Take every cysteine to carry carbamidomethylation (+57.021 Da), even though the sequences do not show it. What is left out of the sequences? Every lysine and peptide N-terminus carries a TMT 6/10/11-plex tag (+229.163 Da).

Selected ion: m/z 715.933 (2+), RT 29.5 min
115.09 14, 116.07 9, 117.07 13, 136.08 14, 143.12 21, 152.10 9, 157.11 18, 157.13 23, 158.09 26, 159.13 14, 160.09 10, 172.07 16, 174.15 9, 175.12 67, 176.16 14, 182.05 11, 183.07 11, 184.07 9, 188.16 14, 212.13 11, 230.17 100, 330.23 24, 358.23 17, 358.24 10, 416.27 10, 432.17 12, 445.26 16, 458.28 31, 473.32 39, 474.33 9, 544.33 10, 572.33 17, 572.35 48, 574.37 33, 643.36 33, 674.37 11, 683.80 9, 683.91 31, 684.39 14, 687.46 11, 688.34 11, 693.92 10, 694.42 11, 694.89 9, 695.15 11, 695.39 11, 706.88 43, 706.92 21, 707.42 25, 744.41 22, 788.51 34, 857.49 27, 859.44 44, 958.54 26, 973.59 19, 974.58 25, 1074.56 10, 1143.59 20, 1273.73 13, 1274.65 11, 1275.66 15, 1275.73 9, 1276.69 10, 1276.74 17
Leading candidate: IDNATLTPK (confident)
Elemental formula: C58[13C]8H113N13[15N]2O19
Backbone bonds with an ion: 6 of 8
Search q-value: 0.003
Source protein: Small ribosomal subunit protein uS3c (rps3, A0A0S2ICY2)
Observed mass: 1429.851 Da
Cleavage: one end was not made by the enzyme
Order not shown by the fragments: I1-D2, P8-K9
Labelled peaks:
230.17 → whole tag
458.28 → b2
473.32 → y2
544.33 → a3
572.33 → b3
574.37 → y3
643.36 → b4
687.46 → y4
706.92 → precursor-H2O^2
707.42 → precursor-NH3^2
744.41 → b5
788.51 → y5
857.49 → b6
958.54 → b7
973.59 → y7

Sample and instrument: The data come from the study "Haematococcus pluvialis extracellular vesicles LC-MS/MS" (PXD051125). EVs isolated from culture medium; proteins extracted with an exosome protein kit, reduced with DTT, alkylated with iodoacetamide, trypsin digested, C18 desalted, TMT labelled, HPLC fractionated, LC-MS/MS, MaxQuant. Conditions of this sample: organism: Haematococcus pluvialis; material: extracellular vesicles from culture medium; treatment: high light (350 µmol/m2/s) and sodium acetate (45 mM) stress; extract: exosome protein extraction kit, tryptic peptides; method: TMT labelling, HPLC fractionation, LC-MS/MS. Proteins were proteolysed with trypsin.